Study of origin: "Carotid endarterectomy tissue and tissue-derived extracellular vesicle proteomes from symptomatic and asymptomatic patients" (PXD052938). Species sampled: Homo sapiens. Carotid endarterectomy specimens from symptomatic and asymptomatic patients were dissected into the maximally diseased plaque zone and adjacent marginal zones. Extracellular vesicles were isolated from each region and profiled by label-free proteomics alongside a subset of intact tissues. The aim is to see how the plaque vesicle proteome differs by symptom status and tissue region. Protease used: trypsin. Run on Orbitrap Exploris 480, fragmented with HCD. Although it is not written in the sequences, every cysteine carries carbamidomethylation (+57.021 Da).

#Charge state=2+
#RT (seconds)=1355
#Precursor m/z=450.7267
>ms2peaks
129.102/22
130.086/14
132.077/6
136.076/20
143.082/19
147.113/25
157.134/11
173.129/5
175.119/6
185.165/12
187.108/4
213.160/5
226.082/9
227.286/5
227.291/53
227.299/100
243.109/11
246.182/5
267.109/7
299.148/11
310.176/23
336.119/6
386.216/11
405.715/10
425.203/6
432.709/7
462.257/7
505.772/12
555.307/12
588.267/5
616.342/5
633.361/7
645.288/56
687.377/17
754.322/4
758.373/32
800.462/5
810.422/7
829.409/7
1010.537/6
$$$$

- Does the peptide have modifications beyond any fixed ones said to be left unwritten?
  None.

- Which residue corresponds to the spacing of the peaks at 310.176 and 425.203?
  Difference 115.027, in line with aspartate (D) (residue mass 115.027).

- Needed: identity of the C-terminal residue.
  Lysine, written K.

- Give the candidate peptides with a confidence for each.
  AALGYDYK
Probability correct: 99%

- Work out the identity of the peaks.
  147.113	y1+
310.176	y2+
425.203	y3+
588.267	y4+
645.288	y5+
758.373	y6+
829.409	y7+
143.082	b2+
129.102	y1-H2O+
130.086	y1-NH3+
336.119	internal-GYD
136.076	Imm-Y

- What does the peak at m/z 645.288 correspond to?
  Ion y5+ is the peak at m/z 645.288: the last 5 residues (GYDYK), charge 1+.

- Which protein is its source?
  Hematopoietic lineage cell-specific protein (HCLS1, P14317), residues 171 to 178.

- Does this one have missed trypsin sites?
  The peptide contains none.